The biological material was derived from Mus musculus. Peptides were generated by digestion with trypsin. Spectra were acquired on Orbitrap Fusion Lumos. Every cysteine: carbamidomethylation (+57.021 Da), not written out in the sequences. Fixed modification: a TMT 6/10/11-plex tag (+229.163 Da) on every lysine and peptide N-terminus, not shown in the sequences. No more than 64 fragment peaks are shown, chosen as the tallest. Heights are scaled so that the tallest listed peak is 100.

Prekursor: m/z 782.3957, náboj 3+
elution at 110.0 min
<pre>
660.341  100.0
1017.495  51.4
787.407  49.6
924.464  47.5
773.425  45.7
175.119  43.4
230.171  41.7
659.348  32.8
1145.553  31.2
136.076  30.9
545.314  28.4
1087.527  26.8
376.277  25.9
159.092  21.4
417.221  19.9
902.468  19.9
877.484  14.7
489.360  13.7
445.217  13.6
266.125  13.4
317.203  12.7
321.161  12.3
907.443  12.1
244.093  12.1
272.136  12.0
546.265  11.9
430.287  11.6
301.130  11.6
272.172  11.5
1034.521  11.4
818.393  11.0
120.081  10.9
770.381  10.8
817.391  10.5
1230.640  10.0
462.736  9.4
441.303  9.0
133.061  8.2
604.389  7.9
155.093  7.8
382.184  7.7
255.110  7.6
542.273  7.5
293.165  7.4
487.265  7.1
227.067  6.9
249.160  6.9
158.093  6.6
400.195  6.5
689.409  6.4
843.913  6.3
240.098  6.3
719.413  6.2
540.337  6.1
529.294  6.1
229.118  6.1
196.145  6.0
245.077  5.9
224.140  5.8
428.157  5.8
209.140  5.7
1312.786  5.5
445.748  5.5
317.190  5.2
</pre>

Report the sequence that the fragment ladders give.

The 3+ precursor ion, m/z 782.3957, has neutral mass 2344.165 Da.

Starting from water plus a proton (19.018), the y series reads from the C-terminus:
y1 175.119: +156.101 = R
y3 417.221: +242.102 = a gap, perhaps N + Q
y4 546.265: +129.044 = E
y5 659.348: +113.083 = L/I
y6 787.407: +128.059 = Q
y7 924.464: +137.057 = H
y8 1087.527: +163.063 = Y
From the last y ion to the intact peptide (MH+): 1257.65 = an unassigned stretch

Take a proton (1.007) as the start and read the b series from the N-terminus:
b1 317.203: +316.196 = S with the terminal +229.16
b2 430.287: +113.084 = L/I
b3 545.314: +115.027 = D
b4 660.341: +115.027 = D
b5 773.425: +113.084 = L/I
b6 902.468: +129.043 = E
b7 1017.495: +115.027 = D
b8 1145.553: +128.058 = Q

b 1145.553 plus y 1087.527 differs from the neutral mass plus two protons by 113.10 = L/I

Sequence with mass gaps: SLDDLEDQLYHQLE<242.102>R. Each L may be isoleucine.

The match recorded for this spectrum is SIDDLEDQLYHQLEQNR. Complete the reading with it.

QN weighs 242.102, for the gap of 242.102.
Total: 2344.150 Da calculated, 2344.165 Da from the precursor.

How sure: 99%
Peak assignments: 660.341 b(4), 1017.495 b(7), 787.407 y(6), 924.464 y(7), 773.425 b(5), 175.119 y(1), 230.171 tag ion, 659.348 y(5), 1145.553 b(8), 136.076 Y immonium, 545.314 b(3), 1087.527 y(8), 417.221 y(3), 902.468 b(6), 266.125 HQ internal, 317.203 b(1), 907.443 y(7)-NH3, 244.093 DQ internal, 272.136 y(2)-NH3, 546.265 y(4), 430.287 b(2), 301.130 YH internal, 770.381 y(6)-NH3, 462.736 y(7)^2+, 542.273 QLYH internal, 227.067 ED-H2O internal, 158.093 y(1)-NH3, 400.195 y(3)-NH3, 843.913 b(12)^2+, 229.118 ID internal, 245.077 ED internal